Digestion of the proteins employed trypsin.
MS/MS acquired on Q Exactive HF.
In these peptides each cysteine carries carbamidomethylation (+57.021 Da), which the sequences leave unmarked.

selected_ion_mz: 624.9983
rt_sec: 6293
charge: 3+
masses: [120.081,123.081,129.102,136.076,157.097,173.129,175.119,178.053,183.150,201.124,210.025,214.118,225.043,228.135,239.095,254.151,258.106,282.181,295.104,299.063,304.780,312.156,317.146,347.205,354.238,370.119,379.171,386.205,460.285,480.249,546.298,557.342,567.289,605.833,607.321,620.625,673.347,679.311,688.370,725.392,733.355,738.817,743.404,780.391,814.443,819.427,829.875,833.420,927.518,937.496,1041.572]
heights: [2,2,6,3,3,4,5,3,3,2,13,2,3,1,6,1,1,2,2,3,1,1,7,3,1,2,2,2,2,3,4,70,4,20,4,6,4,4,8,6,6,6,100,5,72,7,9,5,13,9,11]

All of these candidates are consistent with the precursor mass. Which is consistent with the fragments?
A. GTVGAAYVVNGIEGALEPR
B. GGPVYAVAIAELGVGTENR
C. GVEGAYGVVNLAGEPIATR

C, GVEGAYGVVNLAGEPIATR. Ion matches (b and y): 2 for A, 1 for B and 10 for C.

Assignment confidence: 0.99
Ions assigned: 129.102 = a2, 136.076 = immonium Y, 157.097 = b2, 175.119 = y1, 214.118 = VN internal, 228.135 = NL internal, 282.181 = PIA internal, 347.205 = y3, 460.285 = y4, 557.342 = y5, 725.392 = y7-H2O, 733.355 = b8, 743.404 = y7, 814.443 = y8, 927.518 = y9, 1041.572 = y10